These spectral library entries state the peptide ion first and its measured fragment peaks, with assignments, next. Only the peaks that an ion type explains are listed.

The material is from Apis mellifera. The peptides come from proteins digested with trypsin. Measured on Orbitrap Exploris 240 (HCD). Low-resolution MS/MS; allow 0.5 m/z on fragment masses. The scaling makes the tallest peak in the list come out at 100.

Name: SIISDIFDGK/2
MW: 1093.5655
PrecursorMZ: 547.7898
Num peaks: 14
120.14 77 imm. F
129.17 27 y1-H2O
147.21 25 y1
173.26 100 a2
183.16 16 b2-H2O
187.19 22 y2-NH3
201.18 42 b2
204.18 20 y2
319.20 23 y3
383.23 14 b4-H2O
401.20 23 b4
466.30 22 y4
781.43 19 y7
894.49 12 y8
Conf.: very high

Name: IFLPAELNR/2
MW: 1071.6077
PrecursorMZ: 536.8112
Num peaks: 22
120.24 37 imm. F
175.14 20 y1
233.27 94 a2
243.12 5 b2-H2O
261.22 68 b2
271.22 4 y2-H2O
272.17 6 y2-NH3
289.19 4 y2
350.25 20 y6++
402.30 12 y3
403.33 4 y3 isotope
514.43 10 a5
531.31 10 y4
532.38 4 y4 isotope
602.38 21 y5
603.38 9 y5 isotope
682.37 8 y6-NH3
699.43 100 y6
700.42 42 y6 isotope
812.52 22 y7
813.55 14 y7 isotope
959.64 8 y8
Conf.: very high

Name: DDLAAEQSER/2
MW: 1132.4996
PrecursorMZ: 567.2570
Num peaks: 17
157.18 18 y1-H2O
175.18 51 y1
203.17 24 a2
231.12 31 b2
344.21 41 b3
391.28 17 y3
397.22 11 b4-H2O
519.24 28 y4
520.44 9 y4 isotope
648.38 38 y5
649.52 11 y5 isotope
702.36 12 y6-NH3
719.41 100 y6
720.39 39 y6 isotope
790.44 80 y7
791.44 44 y7 isotope
903.48 11 y8
Conf.: very high

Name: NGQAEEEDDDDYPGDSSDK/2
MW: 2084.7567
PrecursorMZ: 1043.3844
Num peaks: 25
147.19 4 y1
154.99 5 b2-NH3
172.19 6 b2
262.14 4 y2
282.16 4 b3-H2O
283.14 29 b3-NH3
300.20 17 b3
349.20 7 y3
353.19 4 b4-H2O
371.21 9 b4
418.17 4 y4-H2O
436.33 18 y4
608.33 9 y6
629.26 4 b6
687.40 9 y7-H2O
705.39 100 y7
706.27 32 y7 isotope
741.41 7 b7-NH3
868.47 32 y8
869.36 11 y8 isotope
1098.54 5 y10
1213.60 11 y11
1214.65 6 y11 isotope
1328.67 4 y12
1329.67 4 y12 isotope
Conf.: very high